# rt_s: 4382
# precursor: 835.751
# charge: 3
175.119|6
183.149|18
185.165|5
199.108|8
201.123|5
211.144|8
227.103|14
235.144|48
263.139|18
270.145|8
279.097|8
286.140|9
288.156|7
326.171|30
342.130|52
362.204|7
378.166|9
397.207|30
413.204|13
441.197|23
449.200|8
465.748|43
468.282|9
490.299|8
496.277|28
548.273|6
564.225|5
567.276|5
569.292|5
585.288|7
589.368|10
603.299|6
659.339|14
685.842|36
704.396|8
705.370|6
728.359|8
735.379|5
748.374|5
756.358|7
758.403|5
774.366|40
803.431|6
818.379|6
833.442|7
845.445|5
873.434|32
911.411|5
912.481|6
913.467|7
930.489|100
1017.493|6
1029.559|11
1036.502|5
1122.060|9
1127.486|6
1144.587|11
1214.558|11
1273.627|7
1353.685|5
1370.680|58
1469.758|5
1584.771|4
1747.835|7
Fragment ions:
362.204 y3
490.299 y4
589.368 y5
704.396 y6
833.442 y7
930.489 y8
465.748 y8^2+
1029.559 y9
1144.587 y10
1273.627 y11
1370.680 y12
685.842 y12^2+
1469.758 y13
735.379 y13^2+
1584.771 y14
1747.835 y15
1122.060 y20^2+
748.374 y20^3+
263.139 b2
659.339 b6
758.403 b7
1036.502 b9
912.481 y8-H2O
913.467 y8-NH3
235.144 a2
183.149 int PL-CO
199.108 int PE-CO
211.144 int PL
227.103 int PE
279.097 int YD
286.140 int DAV
326.171 int PLD
342.130 int PED
378.166 int VYD
397.207 int PLDA
441.197 int DVPE
496.277 int PLDAV
569.292 int PEDVK
Best hit: VYPLDAVYDVPEDVPEDVKTNK (0.99)
Mods: none
Cleavages seen: 15 of 21
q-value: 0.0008
Species: Ectocarpus siliculosus
Specificity: one end was not made by the enzyme
Order not shown by the fragments: V1-Y2, P3-A6, T20-K22

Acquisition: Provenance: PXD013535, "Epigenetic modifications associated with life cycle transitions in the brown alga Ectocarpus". Organism of origin: Ectocarpus siliculosus. Recorded for this sample: strain: Ec32; material: histones from isolated nuclei; extract: acid-extracted histones, SDS-PAGE gel band, protease digest. Proteolysis was carried out with trypsin. These are HCD spectra acquired on Q Exactive HF-X.